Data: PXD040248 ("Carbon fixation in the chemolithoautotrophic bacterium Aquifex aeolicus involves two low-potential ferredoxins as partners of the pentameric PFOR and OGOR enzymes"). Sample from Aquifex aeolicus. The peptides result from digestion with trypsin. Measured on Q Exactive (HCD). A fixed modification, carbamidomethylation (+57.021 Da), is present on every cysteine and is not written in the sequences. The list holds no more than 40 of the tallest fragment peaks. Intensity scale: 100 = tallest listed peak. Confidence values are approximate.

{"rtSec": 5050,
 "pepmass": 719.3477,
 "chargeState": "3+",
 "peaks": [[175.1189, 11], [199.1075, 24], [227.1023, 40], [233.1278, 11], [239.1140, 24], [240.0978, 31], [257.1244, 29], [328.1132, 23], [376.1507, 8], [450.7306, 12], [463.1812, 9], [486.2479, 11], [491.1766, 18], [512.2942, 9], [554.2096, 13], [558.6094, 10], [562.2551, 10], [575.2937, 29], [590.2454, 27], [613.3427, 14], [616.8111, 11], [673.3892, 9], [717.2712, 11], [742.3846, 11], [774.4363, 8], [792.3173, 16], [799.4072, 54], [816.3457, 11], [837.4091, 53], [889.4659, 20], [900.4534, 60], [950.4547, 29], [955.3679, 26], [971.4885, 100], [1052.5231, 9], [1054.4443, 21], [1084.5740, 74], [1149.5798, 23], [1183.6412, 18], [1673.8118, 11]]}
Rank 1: QQPEPDDYVIATGETHTVR
How sure: near certain
Chemical formula: C92H142N26O34 | Calculated monoisotopic mass: 2155.0182 Da | Error: +1.4 ppm | Explained intensity: 79% | Bond coverage: 11 of 18 | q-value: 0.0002 | Protein match: GDP-mannose 4,6-dehydratase (rfbD, O67175) | Location: 236-254 | Specificity: one end was not made by the enzyme
Matched peaks: y9 = 971.49; y10 = 1084.57; y8 = 900.45; y7 = 799.41; y15++ = 837.41; PE internal = 227.10; b2-NH3 = 240.10; y17++ = 950.45; b2 = 257.12; PDDYV internal = 590.25; b2-H2O = 239.11; PE-CO internal = 199.11; PDD internal = 328.11; b9-H2O = 1054.44; y11 = 1183.64; PDDY internal = 491.18; b7-H2O = 792.32; y5 = 613.34; PEPDD internal = 554.21; y8++ = 450.73; y9++ = 486.25; PEPDDY internal = 717.27; y15 = 1673.81; y1 = 175.12; y6 = 742.38; y4 = 512.29